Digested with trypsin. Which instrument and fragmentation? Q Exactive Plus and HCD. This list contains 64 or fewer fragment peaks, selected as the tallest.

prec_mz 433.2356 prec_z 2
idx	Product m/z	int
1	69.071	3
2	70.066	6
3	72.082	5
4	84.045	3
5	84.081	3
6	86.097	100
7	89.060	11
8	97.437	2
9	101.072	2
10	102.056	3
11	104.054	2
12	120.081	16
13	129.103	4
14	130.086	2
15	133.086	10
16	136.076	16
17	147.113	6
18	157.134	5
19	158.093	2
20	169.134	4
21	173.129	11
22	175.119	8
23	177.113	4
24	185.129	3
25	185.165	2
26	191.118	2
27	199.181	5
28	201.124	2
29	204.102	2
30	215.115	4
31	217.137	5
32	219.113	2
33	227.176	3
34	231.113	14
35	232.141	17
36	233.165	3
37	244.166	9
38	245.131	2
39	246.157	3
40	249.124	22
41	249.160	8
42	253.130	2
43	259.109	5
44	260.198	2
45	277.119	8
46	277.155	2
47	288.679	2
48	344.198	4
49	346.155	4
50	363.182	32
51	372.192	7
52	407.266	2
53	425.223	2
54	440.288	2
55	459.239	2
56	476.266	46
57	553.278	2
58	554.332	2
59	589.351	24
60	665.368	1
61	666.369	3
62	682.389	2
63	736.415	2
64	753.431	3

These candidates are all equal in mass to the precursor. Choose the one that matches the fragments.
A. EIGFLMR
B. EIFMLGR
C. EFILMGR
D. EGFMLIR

Candidate C, EFILMGR. Compare the matched b and y ions: 2 for A, 4 for B, 7 for C and 2 for D.

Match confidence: very high, 99%
Peaks accounted for: 175.119 [y1]; 232.141 [y2]; 363.182 [y3]; 476.266 [y4]; 589.351 [y5]; 736.415 [y6]; 277.119 [b2]; 158.093 [y1-NH3]; 215.115 [y2-NH3]; 346.155 [y3-NH3]; 459.239 [y4-NH3]; 259.109 [b2-H2O]; 372.192 [b3-H2O]; 102.056 [a1]; 249.124 [a2]; 199.181 [internal-IL-CO]; 217.137 [internal-LM-CO]; 227.176 [internal-IL]; 245.131 [internal-LM]; 84.045 [immonium E-H2O]; 86.097 [immonium L/I]; 104.054 [immonium M]; 120.081 [immonium F]